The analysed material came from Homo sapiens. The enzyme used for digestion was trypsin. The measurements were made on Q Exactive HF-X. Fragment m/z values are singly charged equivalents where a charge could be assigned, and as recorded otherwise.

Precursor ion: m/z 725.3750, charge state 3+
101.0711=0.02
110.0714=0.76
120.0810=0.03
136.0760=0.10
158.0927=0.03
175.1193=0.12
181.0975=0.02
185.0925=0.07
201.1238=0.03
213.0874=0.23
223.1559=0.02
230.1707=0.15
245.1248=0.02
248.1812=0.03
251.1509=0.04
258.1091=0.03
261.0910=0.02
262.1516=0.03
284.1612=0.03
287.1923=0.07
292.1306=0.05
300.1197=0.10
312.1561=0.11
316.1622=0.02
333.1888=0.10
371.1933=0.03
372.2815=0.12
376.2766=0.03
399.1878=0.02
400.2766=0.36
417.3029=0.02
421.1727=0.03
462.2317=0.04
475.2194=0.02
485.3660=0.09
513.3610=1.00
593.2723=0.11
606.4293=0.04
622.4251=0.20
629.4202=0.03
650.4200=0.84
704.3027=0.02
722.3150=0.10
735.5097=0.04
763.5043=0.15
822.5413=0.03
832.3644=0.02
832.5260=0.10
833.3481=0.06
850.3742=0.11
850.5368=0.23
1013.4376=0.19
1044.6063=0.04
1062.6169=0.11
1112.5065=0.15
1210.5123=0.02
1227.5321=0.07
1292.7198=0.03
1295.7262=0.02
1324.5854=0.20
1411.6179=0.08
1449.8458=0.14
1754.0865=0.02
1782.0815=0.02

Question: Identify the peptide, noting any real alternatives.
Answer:
* [TMT6plex]-GILHLSPDVYQEMEASR [confident]

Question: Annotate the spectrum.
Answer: 175.12 [y1], 262.15 [y2], 333.19 [y3], 462.23 [y4], 593.27 [y5], 722.32 [y6], 850.37 [y7], 1013.44 [y8], 1112.51 [y9], 1227.53 [y10], 1324.59 [y11], 1411.62 [y12], 287.19 [b1], 400.28 [b2], 513.36 [b3], 650.42 [b4], 763.50 [b5], 850.54 [b6], 1062.62 [b8], 158.09 [y1-NH3], 245.12 [y2-NH3], 316.16 [y3-NH3], 704.30 [y6-H2O], 832.36 [y7-H2O], 833.35 [y7-NH3], 1210.51 [y10-NH3], 832.53 [b6-H2O], 1044.61 [b8-H2O], 372.28 [a2], 485.37 [a3], 622.43 [a4], 735.51 [a5], 822.54 [a6], 185.09 [int SP], 201.12 [int LS], 213.09 [int PD], 223.16 [int LH-CO], 251.15 [int LH], 258.11 [int QE], 261.09 [int EM], 292.13 [int YQ], 300.12 [int SPD], 312.16 [int PDV], 399.19 [int SPDV], 421.17 [int YQE], 475.22 [int PDVY], 101.07 [immonium Q], 110.07 [immonium H], 136.08 [immonium Y], 230.17 [tag ion]

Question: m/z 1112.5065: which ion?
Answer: m/z 1112.5065 is y9: the last 9 residues (VYQEMEASR), charge 1+.

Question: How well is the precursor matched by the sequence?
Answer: Compared with the calculated m/z (725.3753), the error amounts to -0.4 ppm.

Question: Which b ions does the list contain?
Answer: b1, b2, b3, b4, b5, b6 and b8.